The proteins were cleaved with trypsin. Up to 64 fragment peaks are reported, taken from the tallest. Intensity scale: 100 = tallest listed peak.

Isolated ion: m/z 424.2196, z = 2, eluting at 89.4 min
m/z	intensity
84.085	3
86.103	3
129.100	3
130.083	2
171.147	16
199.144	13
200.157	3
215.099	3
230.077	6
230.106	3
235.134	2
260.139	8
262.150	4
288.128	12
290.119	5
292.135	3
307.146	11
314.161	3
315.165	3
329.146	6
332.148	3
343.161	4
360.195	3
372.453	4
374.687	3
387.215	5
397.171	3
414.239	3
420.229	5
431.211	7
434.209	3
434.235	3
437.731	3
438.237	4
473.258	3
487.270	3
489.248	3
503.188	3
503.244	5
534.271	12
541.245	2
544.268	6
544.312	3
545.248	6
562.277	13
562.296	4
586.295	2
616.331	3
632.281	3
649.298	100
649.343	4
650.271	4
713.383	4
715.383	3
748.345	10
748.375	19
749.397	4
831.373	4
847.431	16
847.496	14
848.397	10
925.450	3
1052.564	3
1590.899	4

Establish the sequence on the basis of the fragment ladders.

Taking the precursor at m/z 424.2196 with its charge of 2+, we get a neutral mass of 846.425 Da.

y ladder, starting at 19.018 for water plus a proton, read from the C-terminus:
y2 307.146: +288.128 = a gap that fits C(+57.02) + K (order open)
y3 420.229: +113.083 = L/I
y4 534.271: +114.042 = N
y5 649.298: +115.027 = D
y6 748.375: +99.077 = V
Subtract the last y ion from the whole peptide (MH+): 99.06 = V

Together the steps give VVDNL[288.128], with each open stretch written as its mass. Any L could be I.

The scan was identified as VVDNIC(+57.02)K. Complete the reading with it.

288.128 Da is C(+57.02)K, whose residues add up to 288.126.
Peptide mass: 846.427 Da (calculated).

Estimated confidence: high
Fragment annotation: a2 (171.147) | b2 (199.144) | DN internal (230.077) | y2-NH3 (290.119) | y2 (307.146) | VDN internal (329.146) | DNI internal (343.161) | y6++ (374.687) | y3 (420.229) | y4 (534.271) | y5 (649.298) | y6 (748.375) | parent (847.431)